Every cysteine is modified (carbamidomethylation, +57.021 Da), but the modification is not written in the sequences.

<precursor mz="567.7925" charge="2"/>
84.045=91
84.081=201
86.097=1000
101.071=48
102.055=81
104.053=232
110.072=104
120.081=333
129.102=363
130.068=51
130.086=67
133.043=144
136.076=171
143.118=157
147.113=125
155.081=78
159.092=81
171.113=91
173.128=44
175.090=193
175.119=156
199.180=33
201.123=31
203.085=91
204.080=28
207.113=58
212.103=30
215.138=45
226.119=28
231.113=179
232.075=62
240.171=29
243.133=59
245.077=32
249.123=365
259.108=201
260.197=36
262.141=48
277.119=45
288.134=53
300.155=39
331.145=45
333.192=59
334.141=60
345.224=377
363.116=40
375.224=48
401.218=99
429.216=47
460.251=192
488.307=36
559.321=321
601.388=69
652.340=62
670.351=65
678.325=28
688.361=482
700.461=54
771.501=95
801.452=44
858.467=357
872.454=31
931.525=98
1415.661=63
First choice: EFGLEVDGIR
Confidence: very high
Formula: C50H79N13O17; Monoisotopic mass: 1133.5717 Da; Explained intensity: 57%; Protein: Neurexin-4 (NEMVEDRAFT_v1g240263, A7RRW5); Location: 770-779; Stretches of unproven order: E1-F2, G8-I9
Marked peaks: L/I immonium (86.097), y6 (688.361), y3 (345.224), a2 (249.123), y8 (858.467), F immonium (120.081), y5 (559.321), b2-H2O (259.108), y4 (460.251), GL-CO internal (143.118), y1 (175.119), E-H2O immonium (84.045), GL internal (171.113), a1 (102.055), y6-H2O (670.351), b3 (334.141), LE internal (243.133), b4-H2O (429.216), LE-CO internal (215.138), b2 (277.119), y7 (801.452), GLE internal (300.155)

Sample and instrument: organism=Nematostella vectensis. Proteins were digested with trypsin. Acquisition instrument: Q Exactive. Multiply charged fragments may be listed at their singly charged m/z, since the data were charge-deconvoluted.